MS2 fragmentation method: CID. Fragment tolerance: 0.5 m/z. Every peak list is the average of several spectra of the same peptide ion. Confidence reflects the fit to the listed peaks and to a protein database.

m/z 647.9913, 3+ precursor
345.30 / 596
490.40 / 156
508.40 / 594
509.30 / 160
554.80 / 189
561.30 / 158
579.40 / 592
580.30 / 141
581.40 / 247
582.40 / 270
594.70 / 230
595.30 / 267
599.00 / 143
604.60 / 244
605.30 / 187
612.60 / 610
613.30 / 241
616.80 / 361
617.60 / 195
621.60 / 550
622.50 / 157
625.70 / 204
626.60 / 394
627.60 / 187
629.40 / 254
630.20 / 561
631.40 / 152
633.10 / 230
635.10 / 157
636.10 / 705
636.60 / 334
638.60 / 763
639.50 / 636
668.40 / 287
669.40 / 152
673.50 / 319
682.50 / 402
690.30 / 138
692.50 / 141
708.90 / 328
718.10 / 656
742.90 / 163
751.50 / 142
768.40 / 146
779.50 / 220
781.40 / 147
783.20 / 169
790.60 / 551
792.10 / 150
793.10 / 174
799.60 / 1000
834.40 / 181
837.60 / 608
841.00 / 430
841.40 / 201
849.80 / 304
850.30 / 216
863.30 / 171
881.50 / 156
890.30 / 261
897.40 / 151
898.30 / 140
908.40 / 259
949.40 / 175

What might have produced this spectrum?
IHEAGYYTVESIAYTPK
Estimated probability: 99%

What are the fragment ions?
345.30 y3; 490.40 y4-H2O or b5-H2O; 508.40 y4 or b5; 554.80 y10++; 579.40 y5; 580.30 y5 M+1; 582.40 b10++; 636.60 y11++; 682.50 b12++; 692.50 y6; 718.10 y12++ or b13++; 779.50 y7; 799.60 b14++; 834.40 b7; 849.80 b15++

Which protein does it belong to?
DNA repair protein rhp51 (rhp51, P36601), residues 63 to 79.

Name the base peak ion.
At m/z 799.60 the ion is b14++, which denotes the first 14 residues (IHEAGYYTVESIAY), charge 2+.